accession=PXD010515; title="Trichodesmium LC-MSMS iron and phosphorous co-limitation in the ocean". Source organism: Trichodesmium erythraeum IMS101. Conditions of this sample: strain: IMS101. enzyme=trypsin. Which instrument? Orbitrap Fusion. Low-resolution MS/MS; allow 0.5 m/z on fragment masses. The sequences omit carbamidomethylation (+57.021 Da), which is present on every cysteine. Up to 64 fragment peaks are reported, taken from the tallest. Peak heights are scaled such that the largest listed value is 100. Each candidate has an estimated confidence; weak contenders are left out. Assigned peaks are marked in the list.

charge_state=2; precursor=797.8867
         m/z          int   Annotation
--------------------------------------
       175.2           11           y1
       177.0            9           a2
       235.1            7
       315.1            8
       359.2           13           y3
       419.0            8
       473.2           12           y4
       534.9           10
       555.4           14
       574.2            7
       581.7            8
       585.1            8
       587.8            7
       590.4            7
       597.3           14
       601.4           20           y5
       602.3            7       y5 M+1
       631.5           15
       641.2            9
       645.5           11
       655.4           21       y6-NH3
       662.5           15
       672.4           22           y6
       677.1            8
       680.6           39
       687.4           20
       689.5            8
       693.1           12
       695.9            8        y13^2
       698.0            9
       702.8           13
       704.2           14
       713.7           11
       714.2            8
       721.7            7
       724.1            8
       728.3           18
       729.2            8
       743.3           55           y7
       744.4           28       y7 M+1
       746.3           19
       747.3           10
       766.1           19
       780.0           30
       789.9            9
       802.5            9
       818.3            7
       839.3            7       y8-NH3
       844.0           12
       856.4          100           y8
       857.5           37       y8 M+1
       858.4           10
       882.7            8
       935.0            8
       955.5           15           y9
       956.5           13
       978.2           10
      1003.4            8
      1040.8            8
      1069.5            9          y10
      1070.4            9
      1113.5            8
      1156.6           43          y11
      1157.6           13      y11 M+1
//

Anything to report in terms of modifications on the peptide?
Yes. Present: oxidation on M4.

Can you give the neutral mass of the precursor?
Mass (neutral) 1593.759 Da, computed as (m/z − 1.00728) × 2.

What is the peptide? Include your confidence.
GFSM(ox)SNVIAAQNPSR - 99%